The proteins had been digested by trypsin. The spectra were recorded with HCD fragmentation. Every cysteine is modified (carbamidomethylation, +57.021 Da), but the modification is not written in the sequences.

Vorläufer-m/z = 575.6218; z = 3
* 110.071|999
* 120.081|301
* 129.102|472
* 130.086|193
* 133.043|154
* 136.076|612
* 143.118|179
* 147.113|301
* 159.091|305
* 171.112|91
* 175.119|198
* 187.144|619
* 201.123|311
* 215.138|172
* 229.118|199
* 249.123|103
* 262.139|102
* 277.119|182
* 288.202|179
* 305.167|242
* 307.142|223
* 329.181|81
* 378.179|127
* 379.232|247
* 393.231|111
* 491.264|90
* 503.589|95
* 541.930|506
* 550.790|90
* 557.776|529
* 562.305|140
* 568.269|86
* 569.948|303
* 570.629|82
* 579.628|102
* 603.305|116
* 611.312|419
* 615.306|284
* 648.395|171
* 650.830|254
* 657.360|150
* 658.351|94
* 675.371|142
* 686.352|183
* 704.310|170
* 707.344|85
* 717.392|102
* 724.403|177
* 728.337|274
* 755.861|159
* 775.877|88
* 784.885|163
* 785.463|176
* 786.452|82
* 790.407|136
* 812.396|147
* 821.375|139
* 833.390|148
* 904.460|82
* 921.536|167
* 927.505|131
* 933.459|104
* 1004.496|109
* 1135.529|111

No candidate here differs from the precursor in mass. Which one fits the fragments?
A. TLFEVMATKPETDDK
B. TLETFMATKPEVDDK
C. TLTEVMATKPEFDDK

A

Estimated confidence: fairly confident
Matched peaks: 147.113 = y1; 262.139 = y2; 704.310 = y6; 933.459 = y8; 1004.496 = y9; 1135.529 = y10; 568.269 = y10++; 755.861 = y13++; 812.396 = y14++; 215.138 = b2; 129.102 = y1-H2O; 130.086 = y1-NH3; 550.790 = b10-H2O++; 187.144 = a2; 569.948 = prec-NH3+++; 120.081 = imm. F